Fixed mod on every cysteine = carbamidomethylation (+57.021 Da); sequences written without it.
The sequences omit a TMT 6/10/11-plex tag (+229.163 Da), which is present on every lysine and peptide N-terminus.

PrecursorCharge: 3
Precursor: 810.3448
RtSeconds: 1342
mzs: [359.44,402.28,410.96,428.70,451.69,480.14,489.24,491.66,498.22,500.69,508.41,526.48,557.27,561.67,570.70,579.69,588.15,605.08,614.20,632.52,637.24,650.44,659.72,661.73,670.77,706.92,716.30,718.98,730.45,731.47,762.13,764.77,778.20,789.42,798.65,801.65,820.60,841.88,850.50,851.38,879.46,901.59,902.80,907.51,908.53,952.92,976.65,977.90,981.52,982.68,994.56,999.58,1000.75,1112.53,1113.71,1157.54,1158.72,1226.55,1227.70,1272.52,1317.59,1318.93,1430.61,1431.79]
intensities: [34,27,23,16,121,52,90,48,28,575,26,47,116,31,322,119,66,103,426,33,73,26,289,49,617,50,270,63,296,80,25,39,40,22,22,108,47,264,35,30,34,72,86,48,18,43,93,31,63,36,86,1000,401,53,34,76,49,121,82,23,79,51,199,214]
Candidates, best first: {"TASDTDSSYCIPTAGM[Oxidation]S[Phospho]PSR": "85%", "TASDTDSSYCIPTAGM[Oxidation]SPS[Phospho]R": "10%"}
These differ only in where the modification sits.
PTMs: oxidation on M16 and phosphorylation on S17
Chemical formula: C92[13C]4H155N25[15N]O41PS2
Theoretical neutral mass: 2428.0127 Da
Explained intensity: 63%
From protein: GRB2-associated-binding protein 1 (GAB1, Q13480)
Location: 365-384
Species: Homo sapiens
Observed mass: 2428.013 Da
Assignments under the best match:
y3 359.44
b2 402.28
y9-H3PO4^2+ or y8^2+ 451.69
b3 489.24
y9^2+ 500.69
y4 526.48
b9^2+ 579.69
y11-H3PO4^2+ 588.15
y6-H3PO4 632.52
b10-H2O^2+ 650.44
b10^2+ 659.72
b11-H2O^2+ 706.92
b11^2+ 716.30
y6 730.45
y6 13C 731.47
y13^2+ 762.13
y7 801.65
b6 820.60
b14^2+ 850.50
y9-H3PO4 901.59
b7 907.51
b7 13C 908.53
b8-H2O 976.65
y9-H2O 981.52
y9-H2O 13C 982.68
b8 994.56
y9 999.58
y9 13C 1000.75
y10 1112.53
y10 13C 1113.71
b9 1157.54
b9 13C 1158.72
y11 1272.52
b10 1317.59
b11 1430.61
b11 13C 1431.79

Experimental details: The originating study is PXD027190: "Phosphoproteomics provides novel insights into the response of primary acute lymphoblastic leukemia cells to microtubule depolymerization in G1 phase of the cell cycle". The origin of the sample is Homo sapiens. Sample details: strain: ALL-5 primary acute lymphoblastic leukemia cells; material: cells (G1 phase, elutriated); health: acute lymphoblastic leukemia; medium: Iscove's Modified Dulbecco's Medium with supplements; extract: phosphopeptide enriched (TiO2 and Fe-NTA). Proteins were subjected to digestion with trypsin. Instrument: Orbitrap Fusion Lumos. MS2 resolution: low (0.5 m/z tolerance).